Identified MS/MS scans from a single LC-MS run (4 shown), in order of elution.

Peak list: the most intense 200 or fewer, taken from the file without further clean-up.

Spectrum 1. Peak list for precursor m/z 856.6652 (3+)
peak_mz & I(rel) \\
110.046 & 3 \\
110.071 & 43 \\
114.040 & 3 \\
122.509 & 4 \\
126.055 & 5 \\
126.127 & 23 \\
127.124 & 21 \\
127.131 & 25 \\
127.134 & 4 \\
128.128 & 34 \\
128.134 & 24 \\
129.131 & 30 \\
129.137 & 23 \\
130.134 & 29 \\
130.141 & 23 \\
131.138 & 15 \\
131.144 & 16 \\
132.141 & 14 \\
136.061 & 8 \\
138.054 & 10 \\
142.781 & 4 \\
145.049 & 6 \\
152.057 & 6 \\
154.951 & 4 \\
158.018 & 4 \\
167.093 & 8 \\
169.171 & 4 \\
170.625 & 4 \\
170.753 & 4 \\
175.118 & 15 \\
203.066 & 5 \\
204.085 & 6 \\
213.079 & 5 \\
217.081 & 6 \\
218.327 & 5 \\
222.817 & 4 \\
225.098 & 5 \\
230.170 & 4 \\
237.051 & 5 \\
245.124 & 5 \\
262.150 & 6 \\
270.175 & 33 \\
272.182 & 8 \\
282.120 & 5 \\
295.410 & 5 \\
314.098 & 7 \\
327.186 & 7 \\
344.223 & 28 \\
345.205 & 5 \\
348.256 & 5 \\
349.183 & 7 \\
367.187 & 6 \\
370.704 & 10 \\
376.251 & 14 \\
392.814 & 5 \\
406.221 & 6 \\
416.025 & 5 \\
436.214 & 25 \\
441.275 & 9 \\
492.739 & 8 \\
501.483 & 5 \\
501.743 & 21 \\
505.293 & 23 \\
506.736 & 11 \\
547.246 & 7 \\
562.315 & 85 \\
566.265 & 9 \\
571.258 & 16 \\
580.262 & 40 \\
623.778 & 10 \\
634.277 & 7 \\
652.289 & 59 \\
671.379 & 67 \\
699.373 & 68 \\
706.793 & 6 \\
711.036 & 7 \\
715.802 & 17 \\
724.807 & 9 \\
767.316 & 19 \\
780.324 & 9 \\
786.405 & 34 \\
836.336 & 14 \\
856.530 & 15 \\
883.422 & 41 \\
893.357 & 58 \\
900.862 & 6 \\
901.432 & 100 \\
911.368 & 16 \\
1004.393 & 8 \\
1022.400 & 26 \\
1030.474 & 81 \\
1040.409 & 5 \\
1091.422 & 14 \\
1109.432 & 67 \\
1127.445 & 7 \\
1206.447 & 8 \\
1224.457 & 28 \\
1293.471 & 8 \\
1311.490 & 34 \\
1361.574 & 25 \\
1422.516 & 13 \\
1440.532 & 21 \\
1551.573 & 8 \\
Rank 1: [TMTpro]-AEGHSDEESDS[Phospho]EGSDSESSSR
Chance of being right: 0.85
Close rivals: [TMTpro]-AEGHSDEESDSEGS[Phospho]DSESSSR - 0.10
Localization is not certain.
Cleavages seen: 18 of 20
Fragment assignments under the best match: 175.118 [y1]; 262.150 [y2]; 349.183 [y3]; 436.214 [y4]; 652.289 [y6]; 767.316 [y7]; 911.368 [y9]; 1040.409 [y10]; 376.251 [b1]; 505.293 [b2]; 562.315 [b3]; 699.373 [b4]; 786.405 [b5]; 901.432 [b6]; 1030.474 [b7]; 580.262 [b8++]; 623.778 [b9++]; 1361.574 [b10]; 245.124 [y2-NH3]; 547.246 [y5-H2O]; 634.277 [y6-H2O]; 836.336 [y8-H2O]; 893.357 [y9-H2O]; 1022.400 [y10-H2O]; 1109.432 [y11-H3PO4]; 1224.457 [y12-H3PO4]; 1311.490 [y13-H3PO4]; 1440.532 [y14-H3PO4]; 883.422 [b6-H2O]; 506.736 [b7-H2O++]; 571.258 [b8-H2O++]; 715.802 [b11-H3PO4++]; 780.324 [b12-H3PO4++]; 348.256 [a1]; 671.379 [a4]; 203.066 [int. SD]; 217.081 [int. ES]; 225.098 [int. HS]; 282.120 [int. GHS]; 110.071 [immonium H]; 126.127 [tag reporter]; 127.124 [tag reporter]; 127.131 [tag reporter]; 127.134 [tag reporter]; 128.128 [tag reporter]; 128.134 [tag reporter]; 129.131 [tag reporter]; 129.137 [tag reporter]; 130.134 [tag reporter]; 130.141 [tag reporter]; 131.138 [tag reporter]; 131.144 [tag reporter]; 132.141 [tag reporter]

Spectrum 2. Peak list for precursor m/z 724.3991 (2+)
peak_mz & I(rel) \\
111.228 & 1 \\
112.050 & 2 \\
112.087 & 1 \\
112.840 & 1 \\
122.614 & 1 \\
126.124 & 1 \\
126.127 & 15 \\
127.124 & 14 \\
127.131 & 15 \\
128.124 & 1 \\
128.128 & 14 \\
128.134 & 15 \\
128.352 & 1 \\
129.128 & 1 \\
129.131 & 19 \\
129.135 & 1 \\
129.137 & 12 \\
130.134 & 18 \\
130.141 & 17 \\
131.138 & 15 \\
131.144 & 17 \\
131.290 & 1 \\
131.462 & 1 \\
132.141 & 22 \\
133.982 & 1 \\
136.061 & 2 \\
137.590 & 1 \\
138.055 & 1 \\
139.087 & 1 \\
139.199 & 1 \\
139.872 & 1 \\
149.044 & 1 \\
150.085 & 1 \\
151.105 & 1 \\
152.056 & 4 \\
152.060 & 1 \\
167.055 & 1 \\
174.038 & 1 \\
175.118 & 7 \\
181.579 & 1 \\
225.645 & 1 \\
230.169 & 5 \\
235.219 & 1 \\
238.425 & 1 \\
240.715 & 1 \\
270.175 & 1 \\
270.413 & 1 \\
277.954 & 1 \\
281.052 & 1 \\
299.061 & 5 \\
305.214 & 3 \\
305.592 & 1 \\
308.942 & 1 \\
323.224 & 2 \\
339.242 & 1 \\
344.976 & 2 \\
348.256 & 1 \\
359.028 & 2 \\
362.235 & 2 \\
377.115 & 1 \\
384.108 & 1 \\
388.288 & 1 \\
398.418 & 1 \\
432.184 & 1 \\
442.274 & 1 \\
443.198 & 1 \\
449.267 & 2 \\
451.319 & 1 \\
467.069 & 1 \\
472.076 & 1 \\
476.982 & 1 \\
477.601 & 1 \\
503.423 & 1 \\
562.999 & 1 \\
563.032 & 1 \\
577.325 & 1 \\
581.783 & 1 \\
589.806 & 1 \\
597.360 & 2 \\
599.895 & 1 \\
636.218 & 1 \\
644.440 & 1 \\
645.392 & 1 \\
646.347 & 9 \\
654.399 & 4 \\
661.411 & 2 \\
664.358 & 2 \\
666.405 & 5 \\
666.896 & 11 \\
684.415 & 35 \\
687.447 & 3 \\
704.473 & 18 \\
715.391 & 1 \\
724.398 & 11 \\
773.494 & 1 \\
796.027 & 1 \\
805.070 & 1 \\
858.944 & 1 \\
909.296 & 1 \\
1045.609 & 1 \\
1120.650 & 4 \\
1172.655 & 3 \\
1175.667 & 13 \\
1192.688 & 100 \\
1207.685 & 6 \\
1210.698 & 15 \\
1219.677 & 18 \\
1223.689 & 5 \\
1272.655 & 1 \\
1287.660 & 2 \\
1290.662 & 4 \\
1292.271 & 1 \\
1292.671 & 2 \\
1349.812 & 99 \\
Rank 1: [TMTpro]-GSQS[Phospho]PK[TMTpro]R
Chance of being right: 0.90
Cleavages seen: 5 of 6
Fragment assignments: 175.118 [y1]; 704.473 [y3]; 362.235 [b1]; 449.267 [b2]; 577.325 [b3]; 687.447 [y3-NH3]; 773.494 [y4-H3PO4]; 646.347 [b4-H3PO4]; 715.391 [precursor-H2O++]; 724.398 [precursor++]; 112.087 [immonium R-NH3]; 305.214 [whole tag]; 126.124 [tag reporter]; 126.127 [tag reporter]; 127.124 [tag reporter]; 127.131 [tag reporter]; 128.124 [tag reporter]; 128.128 [tag reporter]; 128.134 [tag reporter]; 129.128 [tag reporter]; 129.131 [tag reporter]; 129.135 [tag reporter]; 129.137 [tag reporter]; 130.134 [tag reporter]; 130.141 [tag reporter]; 131.138 [tag reporter]; 131.144 [tag reporter]; 132.141 [tag reporter]

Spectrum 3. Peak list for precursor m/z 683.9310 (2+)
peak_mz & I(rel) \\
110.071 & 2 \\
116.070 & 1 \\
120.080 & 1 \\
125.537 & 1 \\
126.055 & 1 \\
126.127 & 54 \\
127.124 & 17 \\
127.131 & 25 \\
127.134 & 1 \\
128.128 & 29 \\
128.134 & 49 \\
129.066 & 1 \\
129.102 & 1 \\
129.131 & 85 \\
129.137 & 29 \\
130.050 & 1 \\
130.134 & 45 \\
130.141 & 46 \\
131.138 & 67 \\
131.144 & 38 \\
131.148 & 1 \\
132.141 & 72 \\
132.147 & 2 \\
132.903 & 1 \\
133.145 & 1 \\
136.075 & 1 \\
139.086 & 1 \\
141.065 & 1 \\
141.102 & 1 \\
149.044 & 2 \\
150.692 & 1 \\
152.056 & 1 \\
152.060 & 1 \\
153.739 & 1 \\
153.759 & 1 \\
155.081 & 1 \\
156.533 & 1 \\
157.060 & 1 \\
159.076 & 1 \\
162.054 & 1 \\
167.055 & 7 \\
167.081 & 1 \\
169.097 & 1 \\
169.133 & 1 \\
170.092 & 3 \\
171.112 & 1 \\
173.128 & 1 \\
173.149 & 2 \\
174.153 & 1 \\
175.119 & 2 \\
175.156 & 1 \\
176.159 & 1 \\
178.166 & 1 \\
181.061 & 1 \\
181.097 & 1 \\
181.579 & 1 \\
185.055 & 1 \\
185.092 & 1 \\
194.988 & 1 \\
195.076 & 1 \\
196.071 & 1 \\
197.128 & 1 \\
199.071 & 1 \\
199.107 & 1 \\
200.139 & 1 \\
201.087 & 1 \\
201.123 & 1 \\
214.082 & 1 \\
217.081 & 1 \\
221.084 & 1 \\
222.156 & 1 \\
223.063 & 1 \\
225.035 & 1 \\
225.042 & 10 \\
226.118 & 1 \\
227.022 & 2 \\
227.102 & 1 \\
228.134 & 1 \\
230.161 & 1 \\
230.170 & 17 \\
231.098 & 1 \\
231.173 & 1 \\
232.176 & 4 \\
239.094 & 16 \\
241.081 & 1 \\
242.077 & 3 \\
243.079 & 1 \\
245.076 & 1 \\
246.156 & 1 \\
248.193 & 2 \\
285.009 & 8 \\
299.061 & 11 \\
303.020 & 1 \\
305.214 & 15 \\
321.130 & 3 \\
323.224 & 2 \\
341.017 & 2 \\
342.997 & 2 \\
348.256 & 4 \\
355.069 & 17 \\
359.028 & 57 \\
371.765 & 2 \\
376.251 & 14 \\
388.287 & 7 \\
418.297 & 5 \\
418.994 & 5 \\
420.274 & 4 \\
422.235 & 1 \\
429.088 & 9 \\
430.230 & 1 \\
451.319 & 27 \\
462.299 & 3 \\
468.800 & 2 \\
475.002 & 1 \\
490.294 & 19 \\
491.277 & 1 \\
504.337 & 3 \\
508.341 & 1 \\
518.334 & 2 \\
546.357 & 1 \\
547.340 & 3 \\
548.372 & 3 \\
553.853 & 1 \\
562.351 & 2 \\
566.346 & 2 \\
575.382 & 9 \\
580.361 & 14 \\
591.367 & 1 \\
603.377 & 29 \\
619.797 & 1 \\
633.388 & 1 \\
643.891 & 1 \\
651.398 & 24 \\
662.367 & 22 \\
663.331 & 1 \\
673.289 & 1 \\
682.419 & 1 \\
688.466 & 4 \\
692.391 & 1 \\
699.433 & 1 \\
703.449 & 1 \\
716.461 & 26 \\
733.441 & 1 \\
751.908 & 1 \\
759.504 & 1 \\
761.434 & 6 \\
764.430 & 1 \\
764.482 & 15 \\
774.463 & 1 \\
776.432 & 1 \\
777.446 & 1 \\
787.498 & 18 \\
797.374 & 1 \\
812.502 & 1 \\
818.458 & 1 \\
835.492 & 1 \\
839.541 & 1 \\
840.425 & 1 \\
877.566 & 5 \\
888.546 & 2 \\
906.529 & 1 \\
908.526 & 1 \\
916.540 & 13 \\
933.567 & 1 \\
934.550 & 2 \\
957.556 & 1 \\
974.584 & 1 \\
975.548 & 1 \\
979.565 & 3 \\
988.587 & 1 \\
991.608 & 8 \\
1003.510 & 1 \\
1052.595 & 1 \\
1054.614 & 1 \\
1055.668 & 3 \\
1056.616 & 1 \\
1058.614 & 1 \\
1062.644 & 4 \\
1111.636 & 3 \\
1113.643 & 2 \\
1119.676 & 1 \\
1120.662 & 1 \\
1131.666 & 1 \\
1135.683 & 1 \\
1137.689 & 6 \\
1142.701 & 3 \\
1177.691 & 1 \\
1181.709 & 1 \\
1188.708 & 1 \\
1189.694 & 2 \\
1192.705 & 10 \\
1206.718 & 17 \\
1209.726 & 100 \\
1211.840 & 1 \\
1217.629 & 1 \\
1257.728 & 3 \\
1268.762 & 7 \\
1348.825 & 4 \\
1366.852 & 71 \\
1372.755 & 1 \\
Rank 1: [TMTpro]-AVQLAEK[TMTpro]
Chance of being right: 0.98
Cleavages seen: 5 of 6
Fragment assignments: 451.319 [y1]; 580.361 [y2]; 651.398 [y3]; 764.482 [y4]; 991.608 [y6]; 376.251 [b1]; 603.377 [b3]; 716.461 [b4]; 787.498 [b5]; 916.540 [b6]; 562.351 [y2-H2O]; 633.388 [y3-H2O]; 974.584 [y6-NH3]; 699.433 [b4-NH3]; 348.256 [a1]; 575.382 [a3]; 688.466 [a4]; 759.504 [a5]; 888.546 [a6]; 1366.852 [precursor]; 305.214 [whole tag]; 126.127 [tag reporter]; 127.124 [tag reporter]; 127.131 [tag reporter]; 127.134 [tag reporter]; 128.128 [tag reporter]; 128.134 [tag reporter]; 129.131 [tag reporter]; 129.137 [tag reporter]; 130.134 [tag reporter]; 130.141 [tag reporter]; 131.138 [tag reporter]; 131.144 [tag reporter]; 131.148 [tag reporter]; 132.141 [tag reporter]; 132.147 [tag reporter]; 133.145 [tag reporter]

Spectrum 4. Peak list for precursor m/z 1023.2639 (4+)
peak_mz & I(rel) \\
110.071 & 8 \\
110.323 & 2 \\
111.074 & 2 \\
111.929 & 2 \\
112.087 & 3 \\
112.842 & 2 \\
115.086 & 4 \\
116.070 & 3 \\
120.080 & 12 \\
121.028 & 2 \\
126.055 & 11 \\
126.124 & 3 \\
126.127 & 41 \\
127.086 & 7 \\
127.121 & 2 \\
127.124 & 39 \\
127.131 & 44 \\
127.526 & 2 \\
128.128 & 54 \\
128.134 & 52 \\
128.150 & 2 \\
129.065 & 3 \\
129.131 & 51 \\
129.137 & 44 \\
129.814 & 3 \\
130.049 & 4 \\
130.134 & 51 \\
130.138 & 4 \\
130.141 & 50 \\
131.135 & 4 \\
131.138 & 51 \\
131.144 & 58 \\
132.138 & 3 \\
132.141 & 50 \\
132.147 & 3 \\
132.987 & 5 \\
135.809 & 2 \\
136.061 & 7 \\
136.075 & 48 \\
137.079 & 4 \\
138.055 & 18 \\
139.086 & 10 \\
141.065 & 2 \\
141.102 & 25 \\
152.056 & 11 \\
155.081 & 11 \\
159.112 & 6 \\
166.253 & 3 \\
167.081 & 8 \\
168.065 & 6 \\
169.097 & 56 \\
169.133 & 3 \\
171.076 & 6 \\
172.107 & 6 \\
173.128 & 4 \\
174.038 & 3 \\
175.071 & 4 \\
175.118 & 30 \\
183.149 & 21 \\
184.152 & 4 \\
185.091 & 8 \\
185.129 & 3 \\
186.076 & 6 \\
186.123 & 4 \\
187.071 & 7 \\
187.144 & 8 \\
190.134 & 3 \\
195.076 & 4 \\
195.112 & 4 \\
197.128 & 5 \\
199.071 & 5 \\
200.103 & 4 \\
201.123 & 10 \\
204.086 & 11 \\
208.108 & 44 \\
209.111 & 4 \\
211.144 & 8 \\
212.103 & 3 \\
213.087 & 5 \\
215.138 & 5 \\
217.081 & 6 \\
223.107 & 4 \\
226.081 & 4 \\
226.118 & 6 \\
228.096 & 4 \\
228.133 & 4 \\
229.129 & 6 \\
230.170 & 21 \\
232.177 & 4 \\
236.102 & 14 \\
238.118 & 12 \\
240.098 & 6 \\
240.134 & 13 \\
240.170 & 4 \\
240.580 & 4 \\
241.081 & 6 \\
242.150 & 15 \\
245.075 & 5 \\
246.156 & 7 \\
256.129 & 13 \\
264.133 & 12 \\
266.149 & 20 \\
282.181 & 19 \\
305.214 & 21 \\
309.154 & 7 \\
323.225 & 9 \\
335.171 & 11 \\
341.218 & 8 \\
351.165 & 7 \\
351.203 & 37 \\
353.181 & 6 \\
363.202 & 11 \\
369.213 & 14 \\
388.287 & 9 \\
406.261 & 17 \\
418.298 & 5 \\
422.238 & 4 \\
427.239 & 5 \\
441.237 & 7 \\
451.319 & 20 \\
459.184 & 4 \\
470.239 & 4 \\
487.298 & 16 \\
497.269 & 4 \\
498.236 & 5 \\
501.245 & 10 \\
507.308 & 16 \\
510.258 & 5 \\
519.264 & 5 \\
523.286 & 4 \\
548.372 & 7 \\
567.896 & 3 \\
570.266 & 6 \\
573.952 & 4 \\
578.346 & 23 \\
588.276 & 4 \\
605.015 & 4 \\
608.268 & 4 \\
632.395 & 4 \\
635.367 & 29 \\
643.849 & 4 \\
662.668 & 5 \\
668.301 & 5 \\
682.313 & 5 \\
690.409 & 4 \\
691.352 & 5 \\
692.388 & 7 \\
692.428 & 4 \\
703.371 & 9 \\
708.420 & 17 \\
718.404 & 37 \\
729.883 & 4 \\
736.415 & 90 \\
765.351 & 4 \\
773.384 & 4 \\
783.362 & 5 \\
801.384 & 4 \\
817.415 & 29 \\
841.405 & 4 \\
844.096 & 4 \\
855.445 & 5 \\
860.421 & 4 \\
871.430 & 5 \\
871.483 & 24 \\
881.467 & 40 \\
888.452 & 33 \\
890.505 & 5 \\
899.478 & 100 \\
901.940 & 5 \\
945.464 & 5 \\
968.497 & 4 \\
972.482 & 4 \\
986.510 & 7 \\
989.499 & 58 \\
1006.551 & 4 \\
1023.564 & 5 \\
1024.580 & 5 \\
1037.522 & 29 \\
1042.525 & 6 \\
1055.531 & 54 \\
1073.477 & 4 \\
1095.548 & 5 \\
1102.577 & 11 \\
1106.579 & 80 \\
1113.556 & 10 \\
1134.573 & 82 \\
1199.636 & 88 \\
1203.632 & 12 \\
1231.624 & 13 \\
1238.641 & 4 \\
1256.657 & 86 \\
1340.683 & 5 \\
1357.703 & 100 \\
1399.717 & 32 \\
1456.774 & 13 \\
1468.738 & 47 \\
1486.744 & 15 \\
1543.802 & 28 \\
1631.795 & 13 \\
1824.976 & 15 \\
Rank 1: [TMTpro]-TTAGTYSS[Phospho]PPPASYSTLQAPALSVTGPITANSEQIAR
Chance of being right: 0.95
Cleavages seen: 21 of 36
Fragment assignments: 175.118 [y1]; 246.156 [y2]; 487.298 [y4]; 703.371 [y6]; 817.415 [y7]; 888.452 [y8]; 989.499 [y9]; 1102.577 [y10]; 1199.636 [y11]; 1256.657 [y12]; 1357.703 [y13]; 1456.774 [y14]; 1543.802 [y15]; 1824.976 [y18]; 406.261 [b1]; 507.308 [b2]; 578.346 [b3]; 635.367 [b4]; 736.415 [b5]; 899.478 [b6]; 986.510 [b7]; 229.129 [y2-NH3]; 871.430 [y8-NH3]; 972.482 [y9-NH3]; 1238.641 [y12-H2O]; 1340.683 [y13-NH3]; 718.404 [b5-H2O]; 881.467 [b6-H2O]; 968.497 [b7-H2O]; 1055.531 [b8-H3PO4]; 708.420 [a5]; 871.483 [a6]; 127.086 [int. GP-CO]; 129.065 [int. AG]; 141.102 [int. PA-CO]; 155.081 [int. GP]; 169.097 [int. PA]; 172.107 [int. QA-CO]; 173.128 [int. LS-CO]; 183.149 [int. PI-CO]; 185.129 [int. AL]; 187.144 [int. TL-CO]; 195.112 [int. PP]; 197.128 [int. TL-H2O]; 199.071 [int. SE-H2O]; 200.103 [int. QA]; 201.123 [int. LS]; 211.144 [int. PI]; 215.138 [int. TL]; 217.081 [int. SE]; 238.118 [int. PAS-H2O]; 240.134 [int. APA]; 242.150 [int. LQ]; 256.129 [int. PAS]; 266.149 [int. PPA]; 282.181 [int. PAL]; 353.181 [int. PPAS]; 363.202 [int. PPPA]; 369.213 [int. PALS]; 459.184 [int. NSEQ]; 497.269 [int. PITAN]; 112.087 [immonium R-NH3]; 136.075 [immonium Y]; 305.214 [whole tag]; 126.124 [tag reporter]; 126.127 [tag reporter]; 127.121 [tag reporter]; 127.124 [tag reporter]; 127.131 [tag reporter]; 128.128 [tag reporter]; 128.134 [tag reporter]; 129.131 [tag reporter]; 129.137 [tag reporter]; 130.134 [tag reporter]; 130.138 [tag reporter]; 130.141 [tag reporter]; 131.135 [tag reporter]; 131.138 [tag reporter]; 131.144 [tag reporter]; 132.138 [tag reporter]; 132.141 [tag reporter]; 132.147 [tag reporter]; 137.079 [immonium Y iso1]; 184.152 [int. PI-CO iso1]

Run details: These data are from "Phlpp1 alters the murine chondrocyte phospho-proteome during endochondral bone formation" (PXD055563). The sample under study is from Mus musculus. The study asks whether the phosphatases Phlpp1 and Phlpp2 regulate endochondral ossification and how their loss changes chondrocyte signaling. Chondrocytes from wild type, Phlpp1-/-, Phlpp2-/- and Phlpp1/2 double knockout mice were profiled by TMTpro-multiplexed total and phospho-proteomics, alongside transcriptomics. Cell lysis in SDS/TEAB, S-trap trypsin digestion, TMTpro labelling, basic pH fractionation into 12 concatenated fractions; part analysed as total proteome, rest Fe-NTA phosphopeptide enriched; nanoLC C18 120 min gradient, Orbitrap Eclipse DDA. Sample conditions: material: chondrocytes; extract: phosphopeptide enriched (Fe-NTA); fraction: 12. For digestion, trypsin was used.